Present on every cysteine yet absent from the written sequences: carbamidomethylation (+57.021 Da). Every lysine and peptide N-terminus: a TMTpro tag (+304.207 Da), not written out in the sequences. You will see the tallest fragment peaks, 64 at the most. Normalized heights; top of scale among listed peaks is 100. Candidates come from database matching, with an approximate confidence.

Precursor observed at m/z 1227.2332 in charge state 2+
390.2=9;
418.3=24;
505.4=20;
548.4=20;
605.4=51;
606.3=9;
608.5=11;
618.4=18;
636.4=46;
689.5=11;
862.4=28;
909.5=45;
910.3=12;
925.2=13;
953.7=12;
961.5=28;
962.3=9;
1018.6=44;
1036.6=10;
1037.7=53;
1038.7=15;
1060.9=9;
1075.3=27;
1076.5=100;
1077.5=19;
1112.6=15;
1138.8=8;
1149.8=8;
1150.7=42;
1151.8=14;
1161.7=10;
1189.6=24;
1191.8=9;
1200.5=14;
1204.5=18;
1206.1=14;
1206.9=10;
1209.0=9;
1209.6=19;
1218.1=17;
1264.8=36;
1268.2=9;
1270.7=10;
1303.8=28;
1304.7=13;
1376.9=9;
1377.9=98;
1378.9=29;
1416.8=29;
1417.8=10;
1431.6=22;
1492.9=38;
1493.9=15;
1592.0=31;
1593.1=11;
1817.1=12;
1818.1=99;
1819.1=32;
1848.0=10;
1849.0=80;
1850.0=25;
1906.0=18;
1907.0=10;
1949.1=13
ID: ISMPEVDLNLKGPK [0.99]
Chemical formula: C92[13C]21H192N20[15N]6O30S
Calculated mass: 2452.4545 Da
Error: -1.1 ppm
Bond coverage: 11 of 13
Protein's organism: Homo sapiens
Neutral mass: 2452.452 Da
Marked peaks:
  390.2 a1+
  418.3 b1+
  505.4 b2+
  548.4 y2+
  605.4 y3+
  606.3 y3+ 13C
  608.5 a3+
  618.4 b3-H2O+
  636.4 b3+
  689.5 y7++
  862.4 b5+
  909.5 y11++
  925.2 b11++
  953.7 b12++
  961.5 b6+
  962.3 b6+ 13C
  1018.6 y13++
  1037.7 y4+
  1038.7 y4+ 13C
  1076.5 b7+
  1077.5 b7+ 13C
  1150.7 y5+
  1151.8 y5+ 13C
  1189.6 b8+
  1218.1 precursor-H2O++
  1264.8 y6+
  1303.8 b9+
  1304.7 b9+ 13C
  1377.9 y7+
  1378.9 y7+ 13C
  1416.8 b10+
  1417.8 b10+ 13C
  1492.9 y8+
  1493.9 y8+ 13C
  1592.0 y9+
  1593.1 y9+ 13C
  1818.1 y11+
  1819.1 y11+ 13C
  1849.0 b11+
  1850.0 b11+ 13C
  1906.0 b12+
  1907.0 b12+ 13C
  1949.1 y12+

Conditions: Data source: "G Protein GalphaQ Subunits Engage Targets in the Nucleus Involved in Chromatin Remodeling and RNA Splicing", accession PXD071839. organism=Homo sapiens. Sample conditions: strain: HEK293A; material: cells; extract: streptavidin pulldown of biotinylated proteins; multiplexed conditions: Galphaq(Q209L)-TurboID, Galphaq(wild type)-TurboID, TurboID-CaaX control. The digesting enzyme was trypsin. Instrument: Orbitrap Fusion (fragmentation by CID). Fragments were measured at unit resolution, so match them within 0.5 m/z.